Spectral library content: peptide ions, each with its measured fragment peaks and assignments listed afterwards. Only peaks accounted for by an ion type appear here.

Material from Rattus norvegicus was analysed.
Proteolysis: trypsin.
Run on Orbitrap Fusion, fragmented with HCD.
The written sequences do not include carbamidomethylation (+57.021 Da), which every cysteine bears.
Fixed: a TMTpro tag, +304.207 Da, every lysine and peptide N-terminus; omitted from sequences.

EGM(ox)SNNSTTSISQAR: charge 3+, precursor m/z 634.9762
175.119 / 24.9 (y1)
229.129 / 10.8 (y2-NH3)
246.156 / 11.0 (y2)
374.214 / 9.6 (y3)
434.257 / 38.3 (b1)
444.220 / 11.9 (y4-NH3)
461.246 / 81.0 (y4)
491.278 / 14.2 (b2)
574.330 / 47.4 (y5)
661.362 / 92.5 (y6)
762.410 / 100.0 (y7)
863.458 / 53.1 (y8)
950.490 / 39.2 (y9)
1064.532 / 9.1 (y10)
Match confidence: 99%

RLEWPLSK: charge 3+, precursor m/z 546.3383
159.092 / 63.1 (imm. W)
231.162 / 17.4 (b1(2+))
305.215 / 30.2 (cleaved tag)
352.225 / 100.0 (b3(2+))
445.265 / 17.4 (b4(2+))
451.320 / 44.7 (y1)
493.791 / 42.8 (b5(2+))
538.352 / 87.8 (y2)
550.333 / 22.8 (b6(2+))
557.373 / 16.8 (b2-NH3)
651.436 / 28.8 (y3)
686.415 / 60.1 (b3-NH3)
703.442 / 43.1 (b3)
748.489 / 50.9 (y4)
872.495 / 27.8 (b4-NH3)
889.521 / 20.5 (b4)
Match confidence: 99%